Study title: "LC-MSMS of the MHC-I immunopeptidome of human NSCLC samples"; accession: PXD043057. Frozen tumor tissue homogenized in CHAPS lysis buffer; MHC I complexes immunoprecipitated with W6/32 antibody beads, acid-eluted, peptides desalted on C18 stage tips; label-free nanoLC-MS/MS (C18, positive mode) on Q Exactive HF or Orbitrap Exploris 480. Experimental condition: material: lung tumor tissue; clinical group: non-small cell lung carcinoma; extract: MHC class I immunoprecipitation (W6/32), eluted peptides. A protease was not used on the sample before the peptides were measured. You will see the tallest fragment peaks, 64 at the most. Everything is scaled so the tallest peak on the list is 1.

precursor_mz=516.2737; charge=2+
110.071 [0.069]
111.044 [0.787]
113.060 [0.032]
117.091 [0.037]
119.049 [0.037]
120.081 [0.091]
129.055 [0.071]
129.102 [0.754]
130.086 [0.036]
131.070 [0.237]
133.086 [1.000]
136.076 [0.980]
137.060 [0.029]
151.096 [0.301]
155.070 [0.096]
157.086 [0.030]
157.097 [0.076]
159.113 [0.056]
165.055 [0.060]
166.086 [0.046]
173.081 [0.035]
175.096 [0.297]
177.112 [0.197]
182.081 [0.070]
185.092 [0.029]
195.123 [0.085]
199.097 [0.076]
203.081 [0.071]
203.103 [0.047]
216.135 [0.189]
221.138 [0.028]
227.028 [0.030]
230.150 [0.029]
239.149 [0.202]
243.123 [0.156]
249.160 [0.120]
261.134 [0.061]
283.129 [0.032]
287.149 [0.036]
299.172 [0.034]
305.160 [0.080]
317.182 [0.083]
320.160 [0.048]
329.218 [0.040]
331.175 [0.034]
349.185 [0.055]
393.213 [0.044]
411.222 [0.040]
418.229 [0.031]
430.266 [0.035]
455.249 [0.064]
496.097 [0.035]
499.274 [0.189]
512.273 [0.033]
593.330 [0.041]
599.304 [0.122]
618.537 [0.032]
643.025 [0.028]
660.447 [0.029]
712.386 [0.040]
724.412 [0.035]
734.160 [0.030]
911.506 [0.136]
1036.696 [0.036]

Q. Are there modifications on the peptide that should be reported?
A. Negative.

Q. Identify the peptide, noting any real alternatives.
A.
  GVYISKTTY	95%

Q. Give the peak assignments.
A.
mz,ion
129.10,a2
136.08,imm(Y)
157.10,b2
182.08,y1
283.13,y2
299.17,int. SKT-H2O
317.18,int. SKT
320.16,b3
329.22,int. ISK
418.23,int. SKTT
430.27,int. ISKT
512.27,y4
599.30,y5
712.39,y6

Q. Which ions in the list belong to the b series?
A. b2 and b3.

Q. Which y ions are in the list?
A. y1, y2, y4, y5 and y6.

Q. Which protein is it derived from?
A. F-box only protein 9 (FBXO9, Q9UK97), residues 268 to 276.